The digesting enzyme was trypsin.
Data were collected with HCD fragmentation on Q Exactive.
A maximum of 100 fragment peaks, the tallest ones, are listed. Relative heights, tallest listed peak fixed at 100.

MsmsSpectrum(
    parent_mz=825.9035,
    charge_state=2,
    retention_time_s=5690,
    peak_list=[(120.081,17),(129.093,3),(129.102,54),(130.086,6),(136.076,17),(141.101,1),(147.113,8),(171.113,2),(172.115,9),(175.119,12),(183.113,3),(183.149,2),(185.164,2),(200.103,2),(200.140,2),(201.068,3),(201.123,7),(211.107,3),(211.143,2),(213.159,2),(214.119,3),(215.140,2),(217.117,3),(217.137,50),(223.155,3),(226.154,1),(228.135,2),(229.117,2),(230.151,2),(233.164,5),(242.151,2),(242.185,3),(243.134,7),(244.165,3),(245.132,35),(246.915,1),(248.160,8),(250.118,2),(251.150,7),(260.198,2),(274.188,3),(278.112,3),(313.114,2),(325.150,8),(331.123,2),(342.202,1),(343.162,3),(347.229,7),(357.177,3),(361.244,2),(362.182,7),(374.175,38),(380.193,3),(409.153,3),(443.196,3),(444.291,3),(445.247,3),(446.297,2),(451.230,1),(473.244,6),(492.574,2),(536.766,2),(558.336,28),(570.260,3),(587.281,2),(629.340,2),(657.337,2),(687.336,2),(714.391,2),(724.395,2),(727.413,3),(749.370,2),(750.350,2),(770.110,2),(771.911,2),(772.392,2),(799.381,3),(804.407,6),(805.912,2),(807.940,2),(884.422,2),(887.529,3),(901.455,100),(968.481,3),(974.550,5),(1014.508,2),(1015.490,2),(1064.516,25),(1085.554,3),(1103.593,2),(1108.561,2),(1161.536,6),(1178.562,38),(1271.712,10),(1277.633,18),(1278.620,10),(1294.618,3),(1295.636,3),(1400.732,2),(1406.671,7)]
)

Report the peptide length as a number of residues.
14 residues long.

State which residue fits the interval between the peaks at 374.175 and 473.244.
Delta = 99.069; match: valine (V) (residue mass 99.068).

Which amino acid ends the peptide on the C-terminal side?
R = arginine.

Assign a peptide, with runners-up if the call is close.
MLEVNYPMDNGIVR (confidence 0.99)

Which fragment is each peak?
175.119 (y1); 274.188 (y2); 444.291 (y4); 558.336 (y5); 804.407 (y7); 901.455 (y8); 451.230 (y8(2+)); 1064.516 (y9); 1178.562 (y10); 1277.633 (y11); 1406.671 (y12); 245.132 (b2); 374.175 (b3); 473.244 (b4); 587.281 (b5); 750.350 (b6); 884.422 (y8-NH3); 1161.536 (y10-NH3); 570.260 (b5-NH3); 217.137 (a2); 445.247 (a4); 171.113 (int(GI)); 185.164 (int(IV-CO)); 201.123 (int(EV-CO)); 211.107 (int(EV-H2O)); 213.159 (int(IV)); 214.119 (int(VN)); 215.140 (int(LE-CO)); 229.117 (int(EV)); 243.134 (int(LE)); 250.118 (int(NY-CO)); 278.112 (int(NY)); 325.150 (int(EVN-H2O)); 342.202 (int(LEV)); 343.162 (int(EVN)); 136.076 (immonium Y)

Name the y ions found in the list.
y1, y2, y4, y5, y7, y8, y9, y10, y11 and y12.